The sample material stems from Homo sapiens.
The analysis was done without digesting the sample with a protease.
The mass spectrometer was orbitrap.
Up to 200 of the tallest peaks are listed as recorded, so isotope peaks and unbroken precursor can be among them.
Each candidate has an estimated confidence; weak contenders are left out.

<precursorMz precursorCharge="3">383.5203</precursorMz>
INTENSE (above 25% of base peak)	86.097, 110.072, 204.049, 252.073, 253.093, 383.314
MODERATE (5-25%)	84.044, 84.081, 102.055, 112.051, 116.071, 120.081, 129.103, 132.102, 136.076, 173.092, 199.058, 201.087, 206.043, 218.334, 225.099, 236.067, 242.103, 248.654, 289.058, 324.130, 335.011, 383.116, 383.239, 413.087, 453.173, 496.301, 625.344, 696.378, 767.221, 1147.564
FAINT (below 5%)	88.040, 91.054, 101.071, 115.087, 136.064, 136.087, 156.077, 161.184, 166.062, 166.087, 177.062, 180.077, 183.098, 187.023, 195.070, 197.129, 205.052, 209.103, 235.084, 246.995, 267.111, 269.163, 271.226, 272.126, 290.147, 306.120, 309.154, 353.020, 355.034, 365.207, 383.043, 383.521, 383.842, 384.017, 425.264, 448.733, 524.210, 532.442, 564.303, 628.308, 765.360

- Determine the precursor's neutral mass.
  1147.539 Da, the result of (m/z minus 1.00728) times 3.

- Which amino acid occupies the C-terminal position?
  Leucine or isoleucine (L/I)

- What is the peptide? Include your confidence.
  DHAEAEARHL
Conf.: 0.99
Competing matches: none found

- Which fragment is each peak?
  E-18 immonium at 84.044; L/I immonium at 86.097; a1 at 88.040; E immonium at 102.055; H immonium at 110.072; y1 at 132.102; a2 at 225.099; b2-18 at 235.084; y4^2 at 248.654; b2 at 253.093; y2 at 269.163; internal AEA at 272.126; b3-18 at 306.120; b3 at 324.130; internal ARH at 365.207; precursor^3 at 383.521; y3 at 425.264; y8^2 at 448.733; b4 at 453.173; y4 at 496.301; b5 at 524.210; y5 at 625.344; y6 at 696.378